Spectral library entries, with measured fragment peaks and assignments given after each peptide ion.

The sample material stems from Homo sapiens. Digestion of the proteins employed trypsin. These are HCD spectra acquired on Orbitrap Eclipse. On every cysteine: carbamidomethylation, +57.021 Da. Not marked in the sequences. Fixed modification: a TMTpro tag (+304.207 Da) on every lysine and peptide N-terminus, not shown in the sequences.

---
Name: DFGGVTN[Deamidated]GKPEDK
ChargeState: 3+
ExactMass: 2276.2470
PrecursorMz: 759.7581
mzs: [112.501, 112.508, 112.532, 118.671, 118.697, 118.742, 118.745, 125.354, 125.383, 125.431, 140.624, 149.277, 169.036, 179.169, 181.607, 181.614, 193.150, 207.191, 230.170, 232.177, 305.214, 322.240, 323.224, 342.129, 388.288, 420.241, 451.319, 490.331, 504.308, 539.314, 566.346, 567.309, 605.358, 624.331, 632.309, 635.317, 641.386, 681.353, 698.899, 729.417, 743.412, 749.422, 752.424, 780.422, 792.441, 831.452, 881.467, 899.477, 996.494, 1051.059, 1059.063, 1061.584, 1062.073, 1070.541, 1121.627, 1123.635, 1125.639, 1126.647, 1239.661, 1281.765, 1328.701, 1330.693, 1357.708, 1954.400]
intensities: [0.073, 0.068, 0.099, 0.071, 0.106, 0.084, 0.070, 0.077, 0.073, 0.082, 0.069, 0.074, 0.078, 0.083, 0.280, 0.355, 0.068, 0.068, 0.627, 0.207, 0.621, 0.074, 0.141, 0.078, 0.370, 0.840, 0.684, 0.291, 0.074, 0.080, 0.190, 0.182, 0.118, 0.160, 0.090, 0.089, 0.375, 0.267, 0.078, 0.090, 0.120, 0.095, 0.226, 0.229, 1.000, 0.208, 0.169, 0.068, 0.517, 0.089, 0.148, 0.179, 0.074, 0.075, 0.193, 0.175, 0.171, 0.192, 0.093, 0.111, 0.072, 0.079, 0.069, 0.072]
ann: [null, null, null, null, null, null, null, null, null, null, null, null, null, null, null, null, null, null, null, null, "whole tag", null, null, "internal-PED", null, "b1", "y1", "internal-GK", null, "a2", "y2", "b2", "internal-N[Deamidated]GK", "b3", null, null, "y6(2+)", "b4", "y7(2+)", null, "b9(2+)", "y8(2+)", "a5", "b5", "y4", null, "b6", null, "b7", null, null, null, null, null, null, null, null, null, null, "y6", null, null, null, null]
Confidence: confident

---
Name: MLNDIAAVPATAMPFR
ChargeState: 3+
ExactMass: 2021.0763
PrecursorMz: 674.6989
mzs: [110.071, 118.202, 120.080, 136.075, 139.975, 139.981, 141.101, 158.021, 169.096, 175.118, 181.609, 230.169, 244.091, 252.133, 270.143, 305.213, 341.180, 348.255, 376.249, 388.286, 389.707, 402.211, 418.297, 420.239, 423.246, 432.250, 436.253, 436.723, 445.729, 446.248, 451.318, 481.768, 489.333, 519.308, 531.379, 549.337, 550.280, 560.370, 566.343, 580.360, 608.292, 620.354, 621.314, 636.402, 646.418, 652.396, 679.428, 700.352, 715.500, 722.362, 749.485, 777.405, 778.406, 793.402, 815.401, 816.406, 844.544, 890.451, 941.468, 943.608, 962.527, 1033.562, 1054.548, 1060.556]
intensities: [0.171, 0.059, 0.177, 0.215, 0.051, 0.061, 0.086, 0.051, 0.082, 0.161, 0.435, 0.114, 0.062, 0.050, 0.057, 0.202, 0.093, 0.113, 0.342, 0.063, 0.198, 0.077, 0.092, 0.069, 0.059, 0.071, 0.198, 0.052, 0.062, 0.159, 0.308, 0.074, 0.278, 0.067, 0.052, 0.157, 0.050, 0.345, 0.071, 0.102, 0.085, 0.056, 0.065, 0.143, 0.208, 0.051, 0.056, 0.115, 0.052, 0.109, 0.075, 0.060, 1.000, 0.094, 0.076, 0.091, 0.110, 0.972, 0.117, 0.063, 0.139, 0.188, 0.050, 0.071]
ann: [null, null, "Imm-F", null, null, null, null, null, null, "y1", null, null, null, "internal-PAT-H2O", "internal-PAT", "whole tag", "internal-PATA", null, null, null, null, "y3-NH3", null, null, null, null, "b1", "y8-H2O(2+)", "y8(2+)", null, null, null, null, null, null, "b2", "y4", null, null, null, null, null, "y5", null, null, null, null, null, null, "y6", null, null, "b4", "y7", null, null, null, "y8", null, null, "b6", "b7", null, "y10"]
Confidence: confident